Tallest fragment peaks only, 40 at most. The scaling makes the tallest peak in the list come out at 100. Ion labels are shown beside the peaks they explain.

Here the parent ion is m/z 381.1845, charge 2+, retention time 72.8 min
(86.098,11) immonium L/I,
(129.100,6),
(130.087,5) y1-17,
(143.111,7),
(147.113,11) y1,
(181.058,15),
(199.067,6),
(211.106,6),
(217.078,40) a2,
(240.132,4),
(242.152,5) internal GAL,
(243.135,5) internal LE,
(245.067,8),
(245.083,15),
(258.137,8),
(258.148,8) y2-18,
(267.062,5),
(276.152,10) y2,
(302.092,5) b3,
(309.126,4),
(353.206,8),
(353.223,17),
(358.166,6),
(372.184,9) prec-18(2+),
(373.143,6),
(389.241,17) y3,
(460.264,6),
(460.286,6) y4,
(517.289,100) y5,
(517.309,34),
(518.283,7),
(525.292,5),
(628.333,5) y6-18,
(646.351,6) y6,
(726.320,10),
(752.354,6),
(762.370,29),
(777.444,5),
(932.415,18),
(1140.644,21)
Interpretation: DEGALEK
Match confidence: 0.99
Next best: none in contention
Mods: none | Monoisotopic mass: 760.3603 Da | Precursor mass error: -7.7 ppm | Residues the ladder does not order: none

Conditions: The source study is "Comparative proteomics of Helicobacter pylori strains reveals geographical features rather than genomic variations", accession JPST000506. Sample conditions: organism: Helicobacter pylori. Proteins were digested with trypsin.